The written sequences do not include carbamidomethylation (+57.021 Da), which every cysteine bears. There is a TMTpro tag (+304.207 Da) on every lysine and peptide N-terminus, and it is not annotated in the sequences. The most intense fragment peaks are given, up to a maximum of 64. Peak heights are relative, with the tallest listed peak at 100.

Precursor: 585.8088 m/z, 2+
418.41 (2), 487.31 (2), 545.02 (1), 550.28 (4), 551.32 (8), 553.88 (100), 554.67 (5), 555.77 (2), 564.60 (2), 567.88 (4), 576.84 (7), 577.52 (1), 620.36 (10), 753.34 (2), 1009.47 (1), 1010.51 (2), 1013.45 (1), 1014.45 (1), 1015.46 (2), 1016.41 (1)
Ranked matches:
* LSDGTM(+15.99)AR, 0.90
PTMs: oxidation on M6; Molecular formula: C41[13C]7H84N12[15N]2O17S; Precursor mass error: -0.4 ppm; Share of listed intensity explained: 19%; Cleavages seen: 2 of 7; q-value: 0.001; Source protein: DNA (cytosine-5)-methyltransferase 1 (DNMT1, P26358); Species: Homo sapiens; Neutral mass: 1169.603 Da; Order not shown by the fragments: S2-D3, G4-R8
Annotated peaks: 418.41: b1 | 487.31: b2-H2O | 551.32: y5 | 576.84: precursor-H2O++ | 620.36: b3

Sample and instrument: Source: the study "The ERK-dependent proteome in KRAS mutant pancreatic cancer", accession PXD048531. Sample origin: Homo sapiens. Sample conditions: material: cultured cells; health: pancreatic ductal adenocarcinoma (KRAS mutant); extract: total peptides (global proteome); multiplexed conditions: SCH772984 1 uM vs vehicle (DMSO), 1 h and 24 h; fraction: 16. Proteins were subjected to digestion with trypsin. Instrument: Orbitrap Fusion Lumos, CID. Fragments were measured at unit resolution, so match them within 0.5 m/z.